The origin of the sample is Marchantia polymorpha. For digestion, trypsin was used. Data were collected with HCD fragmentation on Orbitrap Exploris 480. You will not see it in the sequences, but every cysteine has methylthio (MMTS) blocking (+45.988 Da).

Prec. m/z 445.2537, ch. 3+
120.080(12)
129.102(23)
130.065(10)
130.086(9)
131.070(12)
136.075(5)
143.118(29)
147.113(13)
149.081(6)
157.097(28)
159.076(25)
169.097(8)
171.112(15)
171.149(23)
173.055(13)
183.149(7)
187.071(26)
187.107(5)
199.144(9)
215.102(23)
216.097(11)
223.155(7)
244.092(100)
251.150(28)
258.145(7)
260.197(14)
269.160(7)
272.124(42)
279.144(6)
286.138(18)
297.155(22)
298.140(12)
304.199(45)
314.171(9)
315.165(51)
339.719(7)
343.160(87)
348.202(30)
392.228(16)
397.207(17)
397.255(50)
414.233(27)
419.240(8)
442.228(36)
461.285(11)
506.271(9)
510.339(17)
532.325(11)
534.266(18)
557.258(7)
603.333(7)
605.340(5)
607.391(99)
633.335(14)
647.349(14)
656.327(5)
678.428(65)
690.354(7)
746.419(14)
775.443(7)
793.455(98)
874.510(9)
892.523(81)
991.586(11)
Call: VGDAVVDAPLHLK (0.99)
PTMs: none; Precursor mass error: -0.7 ppm; Matched intensity: 84%; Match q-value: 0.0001; Organism: Marchantia polymorpha; Neutral mass: 1332.739 Da; Residues whose order the peaks leave open: V1-G2
Ions assigned: 147.113 = y1+ | 260.197 = y2+ | 397.255 = y3+ | 510.339 = y4+ | 607.391 = y5+ | 304.199 = y5++ | 678.428 = y6+ | 339.719 = y6++ | 793.455 = y7+ | 892.523 = y8+ | 991.586 = y9+ | 157.097 = b2+ | 272.124 = b3+ | 343.160 = b4+ | 442.228 = b5+ | 656.327 = b7+ | 130.086 = y1-NH3+ | 775.443 = y7-H2O+ | 874.510 = y8-H2O+ | 129.102 = a2+ | 315.165 = a4+ | 414.233 = a5+ | 143.118 = AV-CO internal | 159.076 = DA-CO internal | 169.097 = AP internal | 171.112 = AV internal | 171.149 = VV-CO internal | 173.055 = GD internal | 187.071 = DA internal | 187.107 = VD-CO internal | 199.144 = VV internal | 215.102 = VD internal | 223.155 = LH-CO internal | 244.092 = GDA internal | 251.150 = LH internal | 286.138 = DAV internal | 314.171 = VVD internal | 348.202 = PLH internal | 397.207 = DAPL internal | 419.240 = APLH internal | 461.285 = PLHL internal